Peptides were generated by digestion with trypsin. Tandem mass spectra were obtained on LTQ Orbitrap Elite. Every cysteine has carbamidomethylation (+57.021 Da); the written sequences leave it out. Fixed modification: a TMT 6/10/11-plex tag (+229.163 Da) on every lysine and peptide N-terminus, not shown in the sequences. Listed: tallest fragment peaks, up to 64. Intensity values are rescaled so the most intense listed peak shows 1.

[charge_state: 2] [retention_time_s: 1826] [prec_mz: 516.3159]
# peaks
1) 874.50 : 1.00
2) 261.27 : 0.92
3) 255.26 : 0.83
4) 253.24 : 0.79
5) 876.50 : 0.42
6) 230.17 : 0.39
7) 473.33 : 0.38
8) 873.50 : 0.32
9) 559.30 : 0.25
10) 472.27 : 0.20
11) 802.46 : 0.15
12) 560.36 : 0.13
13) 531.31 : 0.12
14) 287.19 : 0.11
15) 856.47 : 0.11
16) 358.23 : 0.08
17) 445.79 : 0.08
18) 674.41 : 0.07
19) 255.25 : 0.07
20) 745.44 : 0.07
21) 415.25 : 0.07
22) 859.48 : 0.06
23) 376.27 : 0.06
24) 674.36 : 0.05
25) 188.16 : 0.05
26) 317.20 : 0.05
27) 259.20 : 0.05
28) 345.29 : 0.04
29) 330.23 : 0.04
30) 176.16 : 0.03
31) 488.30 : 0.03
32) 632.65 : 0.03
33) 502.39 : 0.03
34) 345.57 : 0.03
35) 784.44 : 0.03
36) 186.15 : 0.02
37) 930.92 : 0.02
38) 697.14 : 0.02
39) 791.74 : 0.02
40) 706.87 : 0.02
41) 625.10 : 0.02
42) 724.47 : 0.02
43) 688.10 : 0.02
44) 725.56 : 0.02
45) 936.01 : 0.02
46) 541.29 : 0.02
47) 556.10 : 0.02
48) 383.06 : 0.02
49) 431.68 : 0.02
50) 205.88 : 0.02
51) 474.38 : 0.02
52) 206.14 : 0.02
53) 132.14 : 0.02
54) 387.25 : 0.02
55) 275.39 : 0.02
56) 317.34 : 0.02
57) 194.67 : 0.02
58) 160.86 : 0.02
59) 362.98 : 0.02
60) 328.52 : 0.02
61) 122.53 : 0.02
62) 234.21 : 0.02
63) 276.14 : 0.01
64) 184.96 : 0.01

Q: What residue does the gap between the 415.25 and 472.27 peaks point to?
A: The observed gap, 57.02, agrees with the residue mass of glycine (G), 57.02.

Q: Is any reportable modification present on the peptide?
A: Modifications to report: none.

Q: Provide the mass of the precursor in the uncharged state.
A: Take the m/z, subtract 1.00728, multiply what remains by 2, and you get 1030.617 Da.

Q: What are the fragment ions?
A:
y1	376.27
y2	473.33
y3	560.36
y5	674.41
y6	745.44
b1	287.19
b2	358.23
b3	415.25
b4	472.27
b5	559.30
b5-H2O	541.29
a1	259.20
a2	330.23
a3	387.25
a5	531.31
tag ion	230.17

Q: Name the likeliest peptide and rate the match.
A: GAGGSPK
Certainty: almost certain, 99%
Runners-up: none

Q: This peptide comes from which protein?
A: Forkhead box protein K (MGAL_10B092648, A0A8B6FRZ6), residues 257 to 263; it is shared, with other genes numbering 1.

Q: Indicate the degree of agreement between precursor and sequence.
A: Since the calculated m/z is 516.3161, the error works out to -0.4 ppm.